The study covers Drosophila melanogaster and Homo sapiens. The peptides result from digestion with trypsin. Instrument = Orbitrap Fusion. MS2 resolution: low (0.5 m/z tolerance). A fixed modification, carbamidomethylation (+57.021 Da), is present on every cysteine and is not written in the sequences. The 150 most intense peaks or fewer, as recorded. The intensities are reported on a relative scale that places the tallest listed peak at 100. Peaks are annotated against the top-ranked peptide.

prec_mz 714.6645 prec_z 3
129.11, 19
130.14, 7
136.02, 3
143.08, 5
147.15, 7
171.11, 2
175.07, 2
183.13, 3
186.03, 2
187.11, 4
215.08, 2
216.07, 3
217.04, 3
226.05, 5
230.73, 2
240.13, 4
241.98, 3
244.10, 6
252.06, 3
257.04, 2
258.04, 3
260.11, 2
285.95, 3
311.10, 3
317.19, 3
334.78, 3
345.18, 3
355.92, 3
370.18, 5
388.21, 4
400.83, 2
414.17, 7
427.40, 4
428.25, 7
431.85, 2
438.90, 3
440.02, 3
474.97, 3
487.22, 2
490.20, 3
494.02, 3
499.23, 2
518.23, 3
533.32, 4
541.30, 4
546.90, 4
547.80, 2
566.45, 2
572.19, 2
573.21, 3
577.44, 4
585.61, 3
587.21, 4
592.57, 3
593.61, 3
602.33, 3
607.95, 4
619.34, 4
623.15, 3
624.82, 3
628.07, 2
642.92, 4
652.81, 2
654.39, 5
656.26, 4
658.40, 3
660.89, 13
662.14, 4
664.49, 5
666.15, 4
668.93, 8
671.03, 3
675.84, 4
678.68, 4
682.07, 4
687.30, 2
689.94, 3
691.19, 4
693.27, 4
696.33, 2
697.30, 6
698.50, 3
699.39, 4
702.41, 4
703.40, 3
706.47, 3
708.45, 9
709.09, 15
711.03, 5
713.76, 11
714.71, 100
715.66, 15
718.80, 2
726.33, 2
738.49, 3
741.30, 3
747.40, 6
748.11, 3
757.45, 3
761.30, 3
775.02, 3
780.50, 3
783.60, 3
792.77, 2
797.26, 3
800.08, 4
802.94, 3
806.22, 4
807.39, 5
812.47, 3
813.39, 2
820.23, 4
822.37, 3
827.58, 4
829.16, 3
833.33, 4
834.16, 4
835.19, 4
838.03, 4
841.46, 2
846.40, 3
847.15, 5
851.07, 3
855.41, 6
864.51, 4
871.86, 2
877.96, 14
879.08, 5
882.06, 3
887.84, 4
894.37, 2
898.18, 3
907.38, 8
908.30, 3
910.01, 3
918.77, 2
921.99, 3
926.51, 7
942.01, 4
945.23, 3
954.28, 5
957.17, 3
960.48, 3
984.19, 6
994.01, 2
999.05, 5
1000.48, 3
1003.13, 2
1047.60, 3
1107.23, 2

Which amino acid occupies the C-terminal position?
Lysine (K)

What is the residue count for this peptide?
Peptide length = 20 residues.

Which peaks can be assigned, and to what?
mz,ion
129.11,y1-H2O
136.02,immonium Y
147.15,y1
317.19,y3
388.21,b4
414.17,y4
619.34,y11 2+
668.93,y12 2+
806.22,b8
820.23,y7
877.96,y16 2+
907.38,y8
908.30,y8 isotope

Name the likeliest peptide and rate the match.
GSDKSESDVSDKSENYPGLK
Chance of being right: 99%